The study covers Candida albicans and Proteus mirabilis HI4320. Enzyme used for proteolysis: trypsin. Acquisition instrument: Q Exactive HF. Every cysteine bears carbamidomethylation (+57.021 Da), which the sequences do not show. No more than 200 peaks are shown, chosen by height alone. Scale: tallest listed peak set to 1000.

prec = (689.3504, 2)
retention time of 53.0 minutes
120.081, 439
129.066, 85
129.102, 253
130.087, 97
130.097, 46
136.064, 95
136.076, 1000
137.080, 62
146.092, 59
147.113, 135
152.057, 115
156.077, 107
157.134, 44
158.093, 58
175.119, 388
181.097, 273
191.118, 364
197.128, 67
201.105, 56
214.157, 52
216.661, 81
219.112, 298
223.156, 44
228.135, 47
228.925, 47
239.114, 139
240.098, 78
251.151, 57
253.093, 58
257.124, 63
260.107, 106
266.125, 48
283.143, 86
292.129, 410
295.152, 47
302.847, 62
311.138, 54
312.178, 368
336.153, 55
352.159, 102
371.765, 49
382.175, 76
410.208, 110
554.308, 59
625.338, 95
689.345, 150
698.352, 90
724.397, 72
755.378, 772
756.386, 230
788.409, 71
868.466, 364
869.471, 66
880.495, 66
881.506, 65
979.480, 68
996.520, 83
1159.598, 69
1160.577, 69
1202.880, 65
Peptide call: AFYQIGGSIEHR
Confidence: 99%
Other contenders: none close
Elemental formula: C62H92N18O18; Theoretical neutral mass: 1376.6837 Da; Share of listed intensity explained: 65%; Cleavages seen: 8 of 11; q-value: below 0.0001; Organism: Proteus mirabilis; Stretches of unproven order: A1-F2, G7-S8, I9-E10
Peak annotations:
* 120.081 = immonium F
* 136.076 = immonium Y
* 137.080 = immonium Y iso1
* 158.093 = y1-NH3
* 175.119 = y1
* 191.118 = a2
* 201.105 = b2-H2O
* 219.112 = b2
* 228.135 = int(IGG)
* 283.143 = int(FY-CO)
* 292.129 = int(YQ)
* 295.152 = y2-NH3
* 311.138 = int(FY)
* 312.178 = y2
* 382.175 = b3
* 554.308 = y4
* 689.345 = prec++
* 698.352 = y6
* 755.378 = y7
* 756.386 = y7 iso1
* 868.466 = y8
* 869.471 = y8 iso1
* 996.520 = y9
* 1159.598 = y10